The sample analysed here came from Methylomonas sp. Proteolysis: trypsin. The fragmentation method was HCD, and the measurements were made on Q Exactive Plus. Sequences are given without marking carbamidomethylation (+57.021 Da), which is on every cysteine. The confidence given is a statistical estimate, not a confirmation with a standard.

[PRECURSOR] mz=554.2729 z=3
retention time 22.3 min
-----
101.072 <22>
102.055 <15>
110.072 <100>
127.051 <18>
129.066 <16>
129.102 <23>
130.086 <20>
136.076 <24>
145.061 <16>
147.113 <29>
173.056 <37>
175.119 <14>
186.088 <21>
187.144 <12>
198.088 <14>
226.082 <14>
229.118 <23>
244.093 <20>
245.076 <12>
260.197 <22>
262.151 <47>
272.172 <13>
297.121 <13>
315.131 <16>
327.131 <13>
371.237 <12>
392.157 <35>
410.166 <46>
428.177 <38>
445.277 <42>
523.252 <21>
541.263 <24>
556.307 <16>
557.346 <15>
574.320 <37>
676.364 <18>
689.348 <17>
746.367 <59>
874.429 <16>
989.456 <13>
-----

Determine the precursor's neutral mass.
The calculation (m/z − 1.00728) × 3 returns 1659.797 Da.

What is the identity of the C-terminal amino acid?
K = lysine.

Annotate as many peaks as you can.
[(147.11, "y1 +K"), (260.20, "y2 +I"), (445.28, "y4 +GQ"), (574.32, "y5 +E"), (689.35, "y6 +D"), (746.37, "y7 +G"), (874.43, "y9 +GA"), (989.46, "y10 +D"), (244.09, "b2 +EN"), (129.10, "y1-H2O"), (130.09, "y1-NH3"), (556.31, "y5-H2O"), (226.08, "b2-H2O"), (327.13, "b3-H2O"), (428.18, "b4-H2O"), (541.26, "b5-H2O"), (102.06, "a1"), (129.07, "internal GA"), (145.06, "internal DG-CO"), (173.06, "internal DG"), (186.09, "internal GQ"), (229.12, "internal ID"), (245.08, "internal DE"), (297.12, "internal EGQ-H2O"), (315.13, "internal EGQ"), (101.07, "immonium Q")]

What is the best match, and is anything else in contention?
ENTTIIDGAGDEGQIK (prob. 99%)